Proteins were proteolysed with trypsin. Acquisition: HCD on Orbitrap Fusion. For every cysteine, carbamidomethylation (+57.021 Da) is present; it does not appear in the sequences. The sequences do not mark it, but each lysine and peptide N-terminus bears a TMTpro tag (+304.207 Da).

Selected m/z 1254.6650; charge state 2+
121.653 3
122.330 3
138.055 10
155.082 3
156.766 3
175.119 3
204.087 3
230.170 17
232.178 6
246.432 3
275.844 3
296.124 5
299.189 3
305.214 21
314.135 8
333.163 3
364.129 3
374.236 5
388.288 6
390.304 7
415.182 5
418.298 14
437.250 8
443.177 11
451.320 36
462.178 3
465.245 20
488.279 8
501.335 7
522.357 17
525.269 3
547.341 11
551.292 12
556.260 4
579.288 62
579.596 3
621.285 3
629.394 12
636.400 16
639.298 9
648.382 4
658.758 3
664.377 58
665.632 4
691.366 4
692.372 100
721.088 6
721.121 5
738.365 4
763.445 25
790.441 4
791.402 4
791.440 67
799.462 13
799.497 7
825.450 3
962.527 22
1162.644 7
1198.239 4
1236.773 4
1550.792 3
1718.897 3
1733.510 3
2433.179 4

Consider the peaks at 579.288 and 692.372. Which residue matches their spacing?
The observed gap, 113.084, agrees with the residue mass of leucine or isoleucine (L/I), 113.084.

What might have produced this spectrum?
CNLVPTDEITVYYNAK
Match probability: 0.99

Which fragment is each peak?
ion	m/z
internal-PTD-H2O	296.124
cleaved tag	305.214
internal-PTD	314.135
a1	437.250
internal-PTDE	443.177
y1	451.320
b1	465.245
y2	522.357
a2	551.292
internal-PTDEI	556.260
b2	579.288
y3	636.400
a3	664.377
b3	692.372
a4	763.445
b4	791.440
y4	799.462
y5	962.527
y7	1162.644